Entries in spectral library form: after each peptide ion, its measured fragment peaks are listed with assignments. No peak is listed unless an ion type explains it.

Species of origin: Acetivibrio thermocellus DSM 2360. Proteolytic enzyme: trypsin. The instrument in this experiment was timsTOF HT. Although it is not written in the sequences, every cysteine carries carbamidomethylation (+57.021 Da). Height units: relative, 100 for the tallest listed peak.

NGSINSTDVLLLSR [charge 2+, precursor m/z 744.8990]
241.09 : 35.5 b3-H2O;
242.08 : 26.8 b3-NH3;
262.15 : 19.9 y2;
355.16 : 28.4 b4-NH3;
375.24 : 43.1 y3;
488.32 : 65.7 y4;
601.40 : 62.1 y5;
700.47 : 17.6 y6;
735.90 : 16.9 precursor-H2O++;
736.39 : 17.2 precursor-NH3++;
736.89 : 29.2 precursor-NH3++ iso1;
815.50 : 47.7 y7;
916.55 : 46.3 y8;
1003.58 : 100.0 y9;
1117.62 : 89.1 y10
ID confidence: almost certain

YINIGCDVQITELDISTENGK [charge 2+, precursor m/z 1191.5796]
318.18 : 14.7 y3;
391.20 : 54.3 b3;
447.22 : 25.7 y4;
476.29 : 20.0 a4;
504.28 : 58.9 b4;
548.26 : 30.3 y5;
561.30 : 16.4 b5;
635.30 : 100.0 y6;
721.34 : 18.0 b6;
748.38 : 25.5 y7;
836.35 : 7.1 b7;
863.41 : 58.8 y8;
918.40 : 9.5 b8-NH3;
935.42 : 40.1 b8;
976.50 : 28.2 y9;
996.50 : 6.0 y18++;
1045.00 : 6.4 y19-NH3++;
1053.50 : 51.1 y19++;
1063.48 : 14.6 b9;
1105.54 : 16.0 y10;
1106.54 : 16.5 y10 iso1;
1176.57 : 21.9 b10;
1182.57 : 18.2 precursor-H2O++;
1206.58 : 32.9 y11;
1277.63 : 7.1 b11;
1319.66 : 9.5 y12;
1447.73 : 11.7 y13;
1502.71 : 6.6 b13-NH3
ID confidence: almost certain

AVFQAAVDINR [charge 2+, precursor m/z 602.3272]
276.13 : 25.8 FQ internal;
318.18 : 3.5 b3;
347.17 : 12.5 FQA internal;
402.25 : 20.6 y3;
434.74 : 9.3 y8-H2O++;
443.74 : 7.1 y8++;
446.24 : 10.1 b4;
489.28 : 4.1 a5;
500.25 : 5.6 b5-NH3;
508.76 : 4.6 y9-NH3++;
517.27 : 49.1 b5;
571.28 : 5.1 b6-NH3;
588.32 : 3.4 b6;
593.82 : 3.4 precursor-NH3++;
599.31 : 3.3 y5-NH3;
616.34 : 38.9 y5;
687.38 : 72.1 b7;
758.41 : 100.0 y7;
868.47 : 6.6 y8-H2O;
869.45 : 25.4 y8-NH3;
886.47 : 37.1 y8;
1033.54 : 24.0 y9
ID confidence: almost certain